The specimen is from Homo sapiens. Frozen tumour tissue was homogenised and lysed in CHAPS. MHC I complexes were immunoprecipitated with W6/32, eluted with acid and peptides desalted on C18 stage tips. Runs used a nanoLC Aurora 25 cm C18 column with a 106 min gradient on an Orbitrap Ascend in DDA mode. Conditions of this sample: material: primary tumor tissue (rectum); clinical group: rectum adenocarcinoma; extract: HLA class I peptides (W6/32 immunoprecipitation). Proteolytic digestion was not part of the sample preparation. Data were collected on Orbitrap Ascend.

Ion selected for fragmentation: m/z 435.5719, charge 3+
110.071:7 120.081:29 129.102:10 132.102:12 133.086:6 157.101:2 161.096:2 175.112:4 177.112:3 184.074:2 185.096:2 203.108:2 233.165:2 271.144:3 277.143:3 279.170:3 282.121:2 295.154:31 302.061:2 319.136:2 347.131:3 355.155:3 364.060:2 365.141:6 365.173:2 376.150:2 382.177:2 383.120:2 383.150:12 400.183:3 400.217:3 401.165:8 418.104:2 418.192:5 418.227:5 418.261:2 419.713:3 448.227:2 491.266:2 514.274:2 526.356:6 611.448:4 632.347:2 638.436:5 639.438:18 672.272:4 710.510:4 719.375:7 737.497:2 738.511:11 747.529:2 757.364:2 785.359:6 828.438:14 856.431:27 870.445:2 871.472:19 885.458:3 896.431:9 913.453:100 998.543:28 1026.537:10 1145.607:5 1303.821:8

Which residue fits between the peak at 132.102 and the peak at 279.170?
Delta = 147.068; match: phenylalanine (F) (residue mass 147.068).

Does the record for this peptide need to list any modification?
No, there is none to report.

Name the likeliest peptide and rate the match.
KLFNESHGIFL 99%

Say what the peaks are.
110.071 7 imm. H
120.081 29 imm. F
129.102 10 unassigned
132.102 12 y1
133.086 6 unassigned
157.101 2 unassigned
161.096 2 unassigned
175.112 4 unassigned
177.112 3 unassigned
184.074 2 unassigned
185.096 2 unassigned
203.108 2 unassigned
233.165 2 unassigned
271.144 3 unassigned
277.143 3 unassigned
279.170 3 y2
282.121 2 SHG internal
295.154 31 unassigned
302.061 2 unassigned
319.136 2 unassigned
347.131 3 unassigned
355.155 3 unassigned
364.060 2 unassigned
365.141 6 unassigned
365.173 2 unassigned
376.150 2 unassigned
382.177 2 unassigned
383.120 2 unassigned
383.150 12 unassigned
400.183 3 unassigned
400.217 3 unassigned
401.165 8 unassigned
418.104 2 unassigned
418.192 5 unassigned
418.227 5 unassigned
418.261 2 unassigned
419.713 3 b7-H2O++
448.227 2 b8-H2O++
491.266 2 unassigned
514.274 2 unassigned
526.356 6 unassigned
611.448 4 unassigned
632.347 2 b5
638.436 5 unassigned
639.438 18 unassigned
672.272 4 unassigned
710.510 4 unassigned
719.375 7 b6
737.497 2 unassigned
738.511 11 unassigned
747.529 2 unassigned
757.364 2 unassigned
785.359 6 unassigned
828.438 14 a7
856.431 27 b7
870.445 2 unassigned
871.472 19 unassigned
885.458 3 a8
896.431 9 b8-NH3
913.453 100 b8
998.543 28 a9
1026.537 10 b9
1145.607 5 unassigned
1303.821 8 unassigned